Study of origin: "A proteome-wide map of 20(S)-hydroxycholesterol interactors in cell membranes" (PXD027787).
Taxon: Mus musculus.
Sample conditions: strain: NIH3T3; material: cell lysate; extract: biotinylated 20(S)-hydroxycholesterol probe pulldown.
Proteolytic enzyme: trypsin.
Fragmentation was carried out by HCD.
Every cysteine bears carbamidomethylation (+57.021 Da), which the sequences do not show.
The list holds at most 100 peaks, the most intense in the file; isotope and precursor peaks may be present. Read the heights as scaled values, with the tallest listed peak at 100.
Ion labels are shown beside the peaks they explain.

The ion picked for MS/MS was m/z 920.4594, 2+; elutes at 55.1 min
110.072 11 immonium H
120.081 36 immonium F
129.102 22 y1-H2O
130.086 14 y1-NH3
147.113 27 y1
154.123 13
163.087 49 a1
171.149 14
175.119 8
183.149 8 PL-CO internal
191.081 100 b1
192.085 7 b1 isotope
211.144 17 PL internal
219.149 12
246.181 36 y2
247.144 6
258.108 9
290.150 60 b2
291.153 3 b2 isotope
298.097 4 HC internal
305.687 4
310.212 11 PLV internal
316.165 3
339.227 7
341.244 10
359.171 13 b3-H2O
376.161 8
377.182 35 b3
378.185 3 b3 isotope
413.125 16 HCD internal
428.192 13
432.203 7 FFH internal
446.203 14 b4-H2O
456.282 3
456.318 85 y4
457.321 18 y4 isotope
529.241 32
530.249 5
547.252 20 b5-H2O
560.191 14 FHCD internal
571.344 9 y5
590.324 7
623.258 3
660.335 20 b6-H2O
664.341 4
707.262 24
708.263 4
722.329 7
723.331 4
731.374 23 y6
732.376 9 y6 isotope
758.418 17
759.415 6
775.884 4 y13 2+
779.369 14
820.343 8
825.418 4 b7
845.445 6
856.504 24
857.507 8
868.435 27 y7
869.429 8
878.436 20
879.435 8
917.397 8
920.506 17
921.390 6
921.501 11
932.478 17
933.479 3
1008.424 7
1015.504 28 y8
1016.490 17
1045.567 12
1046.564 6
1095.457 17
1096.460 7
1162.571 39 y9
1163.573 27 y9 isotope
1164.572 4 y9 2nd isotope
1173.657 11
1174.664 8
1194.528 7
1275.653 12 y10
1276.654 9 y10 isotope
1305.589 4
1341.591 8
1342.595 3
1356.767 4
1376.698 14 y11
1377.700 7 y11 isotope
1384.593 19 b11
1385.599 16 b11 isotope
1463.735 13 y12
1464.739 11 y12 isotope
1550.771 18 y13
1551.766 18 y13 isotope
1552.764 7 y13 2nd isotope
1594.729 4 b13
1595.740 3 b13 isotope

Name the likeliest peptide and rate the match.
[+43.0058]-FVSSTIFFHCDPLVK
Reliability: 90%

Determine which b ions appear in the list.
b1, b2, b3, b7, b11 and b13.

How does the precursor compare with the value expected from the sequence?
The m/z calculates to 920.4585, so the error is +0.9 ppm.

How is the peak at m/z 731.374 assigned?
m/z 731.374, ion y6, the last 6 residues (CDPLVK), charge 1+.

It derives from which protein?
Cation-independent mannose-6-phosphate receptor (Igf2r, B9EKB8), residues 2232 to 2246.